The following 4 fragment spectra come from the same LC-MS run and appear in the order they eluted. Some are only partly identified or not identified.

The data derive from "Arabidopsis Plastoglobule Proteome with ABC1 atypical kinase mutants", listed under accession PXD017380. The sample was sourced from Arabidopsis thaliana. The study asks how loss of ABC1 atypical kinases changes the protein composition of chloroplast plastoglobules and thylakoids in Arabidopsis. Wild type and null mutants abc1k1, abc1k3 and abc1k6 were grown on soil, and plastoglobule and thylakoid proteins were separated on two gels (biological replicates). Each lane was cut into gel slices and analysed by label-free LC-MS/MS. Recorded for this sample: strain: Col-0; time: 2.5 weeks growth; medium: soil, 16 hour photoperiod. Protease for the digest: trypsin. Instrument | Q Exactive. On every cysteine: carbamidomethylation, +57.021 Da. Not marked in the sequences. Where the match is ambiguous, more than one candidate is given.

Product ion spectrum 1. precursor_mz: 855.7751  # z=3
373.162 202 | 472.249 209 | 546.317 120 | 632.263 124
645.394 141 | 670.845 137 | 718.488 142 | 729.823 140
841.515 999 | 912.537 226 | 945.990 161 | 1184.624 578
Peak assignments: y5 (546.32) | y6 +V (645.39) | y8 +PV (841.52) | y9 +A (912.54) | b5 (472.25)
Leading candidate: GSDLVFITAGM[Oxidation]GGGTGSGAAPVVAQISK picked at isotope +1 (tentative)

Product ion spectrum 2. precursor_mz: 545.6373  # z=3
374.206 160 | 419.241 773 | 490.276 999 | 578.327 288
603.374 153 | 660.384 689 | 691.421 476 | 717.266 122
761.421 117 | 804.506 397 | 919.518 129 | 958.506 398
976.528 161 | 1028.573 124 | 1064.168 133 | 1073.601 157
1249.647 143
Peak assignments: y3 +PFR (419.24) | y4 +A (490.28) | y6 +GI (660.38) | y7 +T (761.42) | y9 +TG (919.52) | y10 +G (976.53) | y10-H2O (958.51)
Leading candidate: ATIIM[Oxidation]LGTGTGIAPFR (good)

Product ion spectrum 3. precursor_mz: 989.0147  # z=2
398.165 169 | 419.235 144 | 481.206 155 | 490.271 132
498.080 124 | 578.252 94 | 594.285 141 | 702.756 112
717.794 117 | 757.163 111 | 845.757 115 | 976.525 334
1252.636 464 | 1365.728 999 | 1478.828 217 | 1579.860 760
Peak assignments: y3 +PFR (419.24) | y4 +A (490.27) | y10 (976.53) | y12 +M[Dioxidation]L (1252.64) | y13 +I (1365.73) | y14 +I (1478.83) | y15 +T (1579.86) | b4 (398.17) | b5-H2O (481.21) | b6-H2O (594.29)
Leading candidate: DPNATIIM[Dioxidation]LGTGTGIAPFR (tentative)

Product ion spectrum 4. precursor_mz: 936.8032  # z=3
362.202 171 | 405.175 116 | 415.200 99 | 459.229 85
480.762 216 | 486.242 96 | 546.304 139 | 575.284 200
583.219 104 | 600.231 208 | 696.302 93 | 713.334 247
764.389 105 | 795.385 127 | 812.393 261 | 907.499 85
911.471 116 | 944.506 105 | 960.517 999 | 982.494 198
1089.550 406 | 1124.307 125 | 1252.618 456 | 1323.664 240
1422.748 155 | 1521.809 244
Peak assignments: y4 (362.20) | y7 +W[Dioxidation]AI (764.39) | y9 +PV (960.52) | y9(2+) (480.76) | y10 +E (1089.55) | y11 +Y (1252.62) | y12 +A (1323.66) | y13 +V (1422.75) | y14 +V (1521.81) | b4 (405.18) | b6 +AV (575.28) | int. PVW[Dioxidation] (415.20)
Leading candidate: AFADAVPSWDNIVVAYEPVW[Dioxidation]AIGTGK (speculative)